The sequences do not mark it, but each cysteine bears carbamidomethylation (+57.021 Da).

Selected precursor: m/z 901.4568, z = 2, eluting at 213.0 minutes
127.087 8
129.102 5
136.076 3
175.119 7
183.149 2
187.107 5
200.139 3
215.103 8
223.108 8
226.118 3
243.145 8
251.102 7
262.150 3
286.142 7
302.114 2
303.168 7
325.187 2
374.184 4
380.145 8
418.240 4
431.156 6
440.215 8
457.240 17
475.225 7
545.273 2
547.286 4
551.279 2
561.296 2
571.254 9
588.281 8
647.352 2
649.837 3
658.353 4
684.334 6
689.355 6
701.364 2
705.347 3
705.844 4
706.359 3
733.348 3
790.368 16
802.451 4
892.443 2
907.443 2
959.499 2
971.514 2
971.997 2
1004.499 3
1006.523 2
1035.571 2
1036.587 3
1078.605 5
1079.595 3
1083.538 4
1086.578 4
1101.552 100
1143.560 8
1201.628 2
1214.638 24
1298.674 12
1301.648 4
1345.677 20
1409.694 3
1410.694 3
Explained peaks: y1 +R 175.119 | y2 +S 262.150 | y4 +GV 418.240 | y5 +E 547.286 | y7 +GE 733.348 | y8 +G 790.368 | y10 +TL 1004.499 | y11 +P 1101.552 | y11^2+ 551.279 | y12 +L 1214.638 | y13 +M 1345.677 | b4 457.240 | b5 +M 588.281 | b6 +L 701.364 | y11-H2O 1083.538 | b4-NH3 440.215 | b5-NH3 571.254 | b6-NH3 684.334 | int VS 187.107 | int AK 200.139 | int EGV 286.142
Candidate: [+43.0058]-DVAKMLPTLGGEEGVSR, probability 65%; alternatively DVAK[+43.0058]MLPTLGGEEGVSR, probability 30%
Same sequence; the site is what is uncertain.
Protein match: General transcription factor 3C polypeptide 5 (GTF3C5, Q9Y5Q8)
Precursor neutral mass: 1800.899 Da

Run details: Organism: Homo sapiens. Experimental condition: strain: LoVo. The digest was prepared with trypsin. Precursors were fragmented using HCD.